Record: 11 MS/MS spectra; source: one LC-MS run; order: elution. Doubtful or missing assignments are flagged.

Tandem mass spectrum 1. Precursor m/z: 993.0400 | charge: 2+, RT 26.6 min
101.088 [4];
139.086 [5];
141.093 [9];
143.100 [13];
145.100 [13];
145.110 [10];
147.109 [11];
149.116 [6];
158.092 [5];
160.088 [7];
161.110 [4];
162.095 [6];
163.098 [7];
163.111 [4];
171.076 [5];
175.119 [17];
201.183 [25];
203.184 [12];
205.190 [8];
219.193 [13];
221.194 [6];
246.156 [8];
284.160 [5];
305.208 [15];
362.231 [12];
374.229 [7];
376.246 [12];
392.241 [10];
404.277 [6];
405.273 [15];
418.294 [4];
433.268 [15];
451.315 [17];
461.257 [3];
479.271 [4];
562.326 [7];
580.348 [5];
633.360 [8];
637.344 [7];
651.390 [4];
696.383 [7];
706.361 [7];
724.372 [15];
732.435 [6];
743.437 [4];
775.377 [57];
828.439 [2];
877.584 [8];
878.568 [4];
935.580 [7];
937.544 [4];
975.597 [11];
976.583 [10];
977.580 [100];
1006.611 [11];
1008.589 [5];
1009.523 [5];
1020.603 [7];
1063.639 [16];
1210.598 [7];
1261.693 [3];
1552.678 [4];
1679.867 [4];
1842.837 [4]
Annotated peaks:
ion	m/z
y1 +K(itraq8)	451.32
y2 +E	580.35
y3 +A	651.39
b1 +(itraq8)-S	392.24
b2 +S	479.27
b4 +TG	637.34
b5 +S	724.37
b8 +PTS	1009.52
b2-H2O	461.26
b5-H2O	706.36
a5	696.38
whole tag	305.21
Top candidate: (itraq8)-SSTGSPTSPLNAEK(itraq8) selected as M+1
Assignment confidence: moderate, 75%
Also possible: (itraq8)-SSTGSPTSPLN(deam)AEK(itraq8) [very weak, 15%]; another sequence or form [very weak, 10%]
Neutral mass: 1984.065 Da (M+1 peak)

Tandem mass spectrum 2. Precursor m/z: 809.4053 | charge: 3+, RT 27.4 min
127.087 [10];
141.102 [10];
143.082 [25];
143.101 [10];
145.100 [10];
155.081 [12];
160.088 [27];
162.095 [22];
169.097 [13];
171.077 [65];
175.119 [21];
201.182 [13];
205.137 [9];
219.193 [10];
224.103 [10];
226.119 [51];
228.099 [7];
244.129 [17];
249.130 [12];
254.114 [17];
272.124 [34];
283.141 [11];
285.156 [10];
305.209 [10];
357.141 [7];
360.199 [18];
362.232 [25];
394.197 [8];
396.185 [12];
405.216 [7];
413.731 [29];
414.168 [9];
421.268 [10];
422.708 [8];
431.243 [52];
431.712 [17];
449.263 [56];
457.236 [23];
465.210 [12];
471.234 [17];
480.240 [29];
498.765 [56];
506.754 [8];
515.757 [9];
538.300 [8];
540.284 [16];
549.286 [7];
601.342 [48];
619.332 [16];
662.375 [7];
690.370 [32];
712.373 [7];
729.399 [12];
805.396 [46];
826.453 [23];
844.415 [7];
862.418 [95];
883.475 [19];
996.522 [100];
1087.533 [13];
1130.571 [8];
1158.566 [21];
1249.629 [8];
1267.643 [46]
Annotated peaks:
ion	m/z
y1 +R	175.12
b3++ +(itraq8)-EER	360.20
b7++	619.33
b8++ +W	712.37
Top candidate: (itraq8)-EERTFRNWM(ox)NSLGVNPR
Assignment confidence: weak, 55%
Also possible: (itraq8)-GGEAEGGRPGDSTLEERTFR selected as M+1 [very weak, 5%]; another sequence or form [weak, 40%]
Neutral mass: 2425.194 Da

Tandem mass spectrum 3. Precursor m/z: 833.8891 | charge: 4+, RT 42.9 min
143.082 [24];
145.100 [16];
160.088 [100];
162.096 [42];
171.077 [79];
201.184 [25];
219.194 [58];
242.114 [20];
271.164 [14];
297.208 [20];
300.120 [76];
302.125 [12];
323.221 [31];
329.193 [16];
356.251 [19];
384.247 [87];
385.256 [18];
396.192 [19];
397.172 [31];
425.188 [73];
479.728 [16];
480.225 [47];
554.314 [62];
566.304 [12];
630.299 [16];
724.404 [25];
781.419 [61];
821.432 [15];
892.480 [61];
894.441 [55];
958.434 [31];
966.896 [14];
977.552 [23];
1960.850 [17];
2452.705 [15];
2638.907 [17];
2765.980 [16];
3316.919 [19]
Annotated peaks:
ion	m/z
y3++ +SGR	160.09
b5	894.44
Top candidate: (itraq8)-EQC(cam)TAGAGC(cam)C(cam)LQPATGRLDTRPFC(cam)SGR selected as M+2
Assignment confidence: weak, 40%
Also possible: (itraq8)-EQC(cam)TAGAGC(cam)C(cam)LQ(deam)PATGRLDTRPFC(cam)SGR selected as M+1 [very weak, 5%]; another sequence or form [weak, 55%]
Neutral mass: 3331.527 Da (M+2 peak)

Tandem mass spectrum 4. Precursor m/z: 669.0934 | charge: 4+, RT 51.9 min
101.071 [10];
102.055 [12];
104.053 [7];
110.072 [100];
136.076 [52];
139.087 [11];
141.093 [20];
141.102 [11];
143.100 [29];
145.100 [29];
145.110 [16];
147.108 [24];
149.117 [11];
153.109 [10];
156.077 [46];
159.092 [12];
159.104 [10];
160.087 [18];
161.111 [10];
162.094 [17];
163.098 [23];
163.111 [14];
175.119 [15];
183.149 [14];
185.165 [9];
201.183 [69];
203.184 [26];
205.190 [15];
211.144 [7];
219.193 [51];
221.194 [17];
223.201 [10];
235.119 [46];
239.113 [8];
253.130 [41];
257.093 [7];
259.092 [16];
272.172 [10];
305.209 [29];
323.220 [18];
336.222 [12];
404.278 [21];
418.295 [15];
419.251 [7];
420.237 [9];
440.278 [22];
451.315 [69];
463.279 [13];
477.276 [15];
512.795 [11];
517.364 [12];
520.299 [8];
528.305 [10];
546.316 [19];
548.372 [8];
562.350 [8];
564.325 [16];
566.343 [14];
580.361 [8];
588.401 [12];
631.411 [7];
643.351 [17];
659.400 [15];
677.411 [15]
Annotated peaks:
ion	m/z
y1 +K(itraq8)	451.32
y2 +D	566.34
b1 +(itraq8)-I	418.30
b6++	477.28
b7++ +A	512.80
b9++ +FN	643.35
Q immonium	101.07
E immonium	102.06
H immonium	110.07
whole tag	305.21
Top candidate: (itraq8)-ILNNGHAFNVEFDDSQDK(itraq8) selected as M+2
Assignment confidence: moderate, 65%
Also possible: another sequence or form [very weak, 35%]
Neutral mass: 2672.344 Da (M+2 peak)

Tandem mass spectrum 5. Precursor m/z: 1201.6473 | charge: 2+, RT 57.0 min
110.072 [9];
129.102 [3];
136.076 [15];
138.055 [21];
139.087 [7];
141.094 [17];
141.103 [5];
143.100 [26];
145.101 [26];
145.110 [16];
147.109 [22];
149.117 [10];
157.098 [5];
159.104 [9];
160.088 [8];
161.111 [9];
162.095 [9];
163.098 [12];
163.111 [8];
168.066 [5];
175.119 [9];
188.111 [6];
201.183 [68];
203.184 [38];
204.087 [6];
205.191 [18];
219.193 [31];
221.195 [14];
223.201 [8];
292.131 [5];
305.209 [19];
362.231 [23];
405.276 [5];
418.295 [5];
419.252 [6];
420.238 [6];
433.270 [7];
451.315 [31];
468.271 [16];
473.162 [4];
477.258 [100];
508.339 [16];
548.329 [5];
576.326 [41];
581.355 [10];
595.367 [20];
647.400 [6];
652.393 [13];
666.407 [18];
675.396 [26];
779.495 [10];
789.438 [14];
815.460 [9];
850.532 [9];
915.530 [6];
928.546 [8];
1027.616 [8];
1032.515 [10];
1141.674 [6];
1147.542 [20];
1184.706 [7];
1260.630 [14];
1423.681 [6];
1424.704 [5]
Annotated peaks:
ion	m/z
y1 +K(itraq8)	451.32
y2 +G	508.34
y3 +S	595.37
y4 +A	666.41
y5 +L	779.50
y6 +A	850.53
b1 +(itraq8)-G	362.23
b2 +D	477.26
b3 +V	576.33
b4 +V	675.40
b5 +N	789.44
b7 +QD	1032.52
b8 +D	1147.54
b9 +L	1260.63
b10 +Y	1423.68
a3	548.33
a4	647.40
internal NQDD	473.16
Y immonium	136.08
whole tag	305.21
Top candidate: (itraq8)-GDVVNQDDLYQALASGK(itraq8) selected as M+1
Assignment confidence: very strong, 99%
Neutral mass: 2401.280 Da (M+1 peak)

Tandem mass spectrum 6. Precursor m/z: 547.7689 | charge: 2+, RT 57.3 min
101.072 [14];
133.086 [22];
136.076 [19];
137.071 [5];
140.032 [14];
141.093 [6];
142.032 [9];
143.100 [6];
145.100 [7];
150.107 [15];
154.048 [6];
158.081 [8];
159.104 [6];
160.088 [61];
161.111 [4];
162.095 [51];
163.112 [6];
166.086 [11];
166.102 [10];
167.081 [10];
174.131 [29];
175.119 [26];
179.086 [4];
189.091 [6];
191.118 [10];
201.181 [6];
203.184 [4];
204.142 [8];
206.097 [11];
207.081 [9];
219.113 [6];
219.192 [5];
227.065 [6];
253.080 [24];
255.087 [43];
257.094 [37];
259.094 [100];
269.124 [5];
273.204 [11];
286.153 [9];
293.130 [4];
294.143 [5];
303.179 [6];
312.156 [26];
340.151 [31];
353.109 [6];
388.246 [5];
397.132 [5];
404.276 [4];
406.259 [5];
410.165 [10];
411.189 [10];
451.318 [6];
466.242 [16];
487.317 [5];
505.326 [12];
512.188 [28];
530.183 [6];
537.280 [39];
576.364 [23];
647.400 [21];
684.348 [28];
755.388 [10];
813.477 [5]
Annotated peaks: -
Top candidate: unassigned
Neutral mass: 1093.523 Da

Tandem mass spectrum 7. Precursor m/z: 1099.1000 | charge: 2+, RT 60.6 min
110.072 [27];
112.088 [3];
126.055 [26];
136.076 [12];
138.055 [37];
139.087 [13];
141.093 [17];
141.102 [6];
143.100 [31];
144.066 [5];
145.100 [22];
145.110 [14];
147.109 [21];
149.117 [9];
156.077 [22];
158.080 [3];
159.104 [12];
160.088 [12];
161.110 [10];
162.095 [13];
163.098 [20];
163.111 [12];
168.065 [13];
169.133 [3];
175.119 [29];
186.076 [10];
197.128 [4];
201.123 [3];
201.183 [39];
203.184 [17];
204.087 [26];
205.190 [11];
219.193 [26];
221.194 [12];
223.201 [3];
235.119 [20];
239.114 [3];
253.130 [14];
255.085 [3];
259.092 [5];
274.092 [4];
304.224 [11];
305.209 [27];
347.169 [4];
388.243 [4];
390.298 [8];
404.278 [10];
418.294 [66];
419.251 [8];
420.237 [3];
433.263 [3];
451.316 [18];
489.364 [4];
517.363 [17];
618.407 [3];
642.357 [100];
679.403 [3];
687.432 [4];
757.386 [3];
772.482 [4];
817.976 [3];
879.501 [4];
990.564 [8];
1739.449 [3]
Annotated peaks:
ion	m/z
y1 +R	175.12
y3 +GD	347.17
y6 +PVV	642.36
y7 +D	757.39
b1 +(itraq8)-L	418.29
b2 +V	517.36
b3 +T	618.41
b7	990.56
b4-H2O	687.43
a1	390.30
a2	489.36
H immonium	110.07
R-NH3 immonium	112.09
Top candidate: (itraq8)-LVTSIGDVVNHDPVVGDR selected as M+1
Assignment confidence: moderate, 75%
Also possible: another sequence or form [very weak, 25%]
Neutral mass: 2196.185 Da (M+1 peak)

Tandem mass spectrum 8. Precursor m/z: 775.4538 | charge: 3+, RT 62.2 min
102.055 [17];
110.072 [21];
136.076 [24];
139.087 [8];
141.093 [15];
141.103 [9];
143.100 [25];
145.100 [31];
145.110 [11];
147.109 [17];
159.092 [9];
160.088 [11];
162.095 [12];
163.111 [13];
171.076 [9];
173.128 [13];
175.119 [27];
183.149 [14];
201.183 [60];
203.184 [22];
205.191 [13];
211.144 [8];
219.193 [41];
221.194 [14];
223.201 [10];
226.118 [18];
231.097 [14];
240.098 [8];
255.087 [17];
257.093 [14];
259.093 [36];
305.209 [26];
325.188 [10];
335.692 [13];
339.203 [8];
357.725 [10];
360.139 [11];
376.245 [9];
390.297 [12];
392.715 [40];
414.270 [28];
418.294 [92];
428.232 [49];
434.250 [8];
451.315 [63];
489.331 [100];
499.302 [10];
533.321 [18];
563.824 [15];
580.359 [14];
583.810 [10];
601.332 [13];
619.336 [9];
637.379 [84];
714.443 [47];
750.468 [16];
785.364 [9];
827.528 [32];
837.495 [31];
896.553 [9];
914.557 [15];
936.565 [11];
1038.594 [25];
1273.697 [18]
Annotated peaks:
ion	m/z
y1 +K(itraq8)	451.32
y2 +E	580.36
y3 +G	637.38
y4 +L	750.47
y5 +S	837.50
y6 +V	936.57
b1 +(itraq8)-I	418.29
b2 +A	489.33
b4 +PQ	714.44
b5 +L	827.53
b6 +S	914.56
b9 +TEE	1273.70
b6-H2O	896.55
a1	390.30
internal PQL	339.20
internal TEE	360.14
E immonium	102.06
whole tag	305.21
Top candidate: (itraq8)-IAPQLSTEELVSLGEK(itraq8) selected as M+2
Assignment confidence: very strong, 99%
Neutral mass: 2323.340 Da (M+2 peak)

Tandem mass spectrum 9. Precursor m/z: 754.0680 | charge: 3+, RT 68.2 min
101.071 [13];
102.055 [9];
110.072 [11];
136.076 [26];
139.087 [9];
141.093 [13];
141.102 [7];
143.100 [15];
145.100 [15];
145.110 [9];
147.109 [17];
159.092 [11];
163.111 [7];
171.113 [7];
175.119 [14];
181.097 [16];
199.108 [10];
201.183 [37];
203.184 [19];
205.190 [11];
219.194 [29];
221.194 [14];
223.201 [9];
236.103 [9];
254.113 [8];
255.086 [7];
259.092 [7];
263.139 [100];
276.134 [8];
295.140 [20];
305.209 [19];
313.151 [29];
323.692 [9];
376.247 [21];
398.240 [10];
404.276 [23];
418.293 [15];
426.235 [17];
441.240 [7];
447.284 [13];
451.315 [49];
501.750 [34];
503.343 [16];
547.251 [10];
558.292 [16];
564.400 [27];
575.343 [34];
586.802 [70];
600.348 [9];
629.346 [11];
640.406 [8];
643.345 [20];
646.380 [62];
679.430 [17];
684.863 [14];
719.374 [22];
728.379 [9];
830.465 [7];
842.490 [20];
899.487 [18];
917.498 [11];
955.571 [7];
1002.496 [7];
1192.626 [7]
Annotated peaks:
ion	m/z
y2 +PF	263.14
b1 +(itraq8)-V	404.28
b2 +V	503.34
b3 +H	640.41
b6 +C(cam)SD	1002.50
b6++	501.75
b7++ +L	558.29
b8++ +G	586.80
b9++ +L	643.35
b10-H2O++	684.86
b11-H2O++	728.38
internal PTN-H2O	295.14
internal PTN	313.15
internal PTNI	426.24
H immonium	110.07
whole tag	305.21
Top candidate: (itraq8)-VVHC(cam)SDLGLTSVPTNIPF
Assignment confidence: strong, 90%
Precursor error: -2.4 ppm; Neutral mass: 2259.182 Da

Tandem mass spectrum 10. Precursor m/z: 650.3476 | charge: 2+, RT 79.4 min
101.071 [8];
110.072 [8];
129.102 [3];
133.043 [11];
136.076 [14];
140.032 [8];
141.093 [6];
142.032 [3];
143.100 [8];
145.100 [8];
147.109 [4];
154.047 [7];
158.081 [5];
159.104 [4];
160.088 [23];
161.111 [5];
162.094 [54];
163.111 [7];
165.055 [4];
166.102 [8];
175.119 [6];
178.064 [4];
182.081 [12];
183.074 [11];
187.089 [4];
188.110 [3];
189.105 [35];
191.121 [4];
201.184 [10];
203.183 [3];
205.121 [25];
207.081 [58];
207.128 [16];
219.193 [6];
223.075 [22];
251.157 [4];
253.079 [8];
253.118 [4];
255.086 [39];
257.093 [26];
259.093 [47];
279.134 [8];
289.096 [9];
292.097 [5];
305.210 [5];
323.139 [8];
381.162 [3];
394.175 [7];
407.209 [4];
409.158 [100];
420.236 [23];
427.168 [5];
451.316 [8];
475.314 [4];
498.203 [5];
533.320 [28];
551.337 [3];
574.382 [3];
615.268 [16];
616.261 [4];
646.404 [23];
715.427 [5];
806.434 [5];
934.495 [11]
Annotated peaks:
ion	m/z
y1 +Y	182.08
y2 +A	253.12
b1 +(itraq8)-D	420.24
b2 +I	533.32
b3 +I	646.40
b4 +C(cam)	806.43
b5 +Q	934.50
Q immonium	101.07
C(cam) immonium	133.04
Y immonium	136.08
whole tag	305.21
Top candidate: (itraq8)-DIIC(cam)QIAY
Assignment confidence: moderate, 80%
Also possible: another sequence or form [very weak, 20%]
Neutral mass: 1298.681 Da

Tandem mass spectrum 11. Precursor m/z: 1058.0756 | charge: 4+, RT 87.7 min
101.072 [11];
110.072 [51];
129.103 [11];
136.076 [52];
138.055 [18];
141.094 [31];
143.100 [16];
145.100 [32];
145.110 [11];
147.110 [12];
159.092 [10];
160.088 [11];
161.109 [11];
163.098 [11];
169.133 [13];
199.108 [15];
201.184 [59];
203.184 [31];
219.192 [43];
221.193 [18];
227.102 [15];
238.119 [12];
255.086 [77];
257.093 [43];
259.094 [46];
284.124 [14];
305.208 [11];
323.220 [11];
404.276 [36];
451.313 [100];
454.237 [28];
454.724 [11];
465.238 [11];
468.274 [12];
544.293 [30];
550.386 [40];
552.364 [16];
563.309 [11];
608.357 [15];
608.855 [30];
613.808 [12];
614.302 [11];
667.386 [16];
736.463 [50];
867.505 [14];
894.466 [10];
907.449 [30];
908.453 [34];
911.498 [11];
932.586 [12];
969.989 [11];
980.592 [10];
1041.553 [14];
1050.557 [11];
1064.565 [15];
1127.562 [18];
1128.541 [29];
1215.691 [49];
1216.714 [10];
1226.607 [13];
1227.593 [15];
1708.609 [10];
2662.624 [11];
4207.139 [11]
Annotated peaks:
ion	m/z
y1 +K(itraq8)	451.31
y2 +V	550.39
y3 +W	736.46
y5 +PV	932.59
y8 +PEG	1215.69
y8++	608.36
b1 +(itraq8)-C(cam)	465.24
b6	908.45
b8 +YG	1128.54
b9 +V	1227.59
internal PEG	284.12
Q immonium	101.07
H immonium	110.07
Y immonium	136.08
W immonium	159.09
y8++ 13C	608.86
Top candidate: (itraq8)-C(cam)VASN(deam)AYGVAQSVVNLSVHGPPTVSVLPEGPVWVK(itraq8) selected as M+2
Assignment confidence: moderate, 75%
Also possible: (itraq8)-C(cam)VASNAYGVAQSVVNLSVHGPPTVSVLPEGPVWVK(itraq8) selected as M+3 [very weak, 10%]; (itraq8)-C(cam)VASNAYGVAQSVVN(deam)LSVHGPPTVSVLPEGPVWVK(itraq8) selected as M+2 [very weak, 5%]
Neutral mass: 4228.273 Da (M+2 peak)

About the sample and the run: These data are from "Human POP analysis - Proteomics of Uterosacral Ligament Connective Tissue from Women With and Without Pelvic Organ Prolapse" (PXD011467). This sample is of Homo sapiens origin. The study looks for proteins that differ in uterosacral ligament connective tissue between women with pelvic organ prolapse and control women. Tissue from four prolapse patients and four controls was labelled with iTRAQ, and the labelled samples were pooled and analysed together; candidates were checked by western blot. Conditions of this sample: material: uterosacral ligament connective tissue. Cleavage enzyme: trypsin. The spectra were recorded on Q Exactive.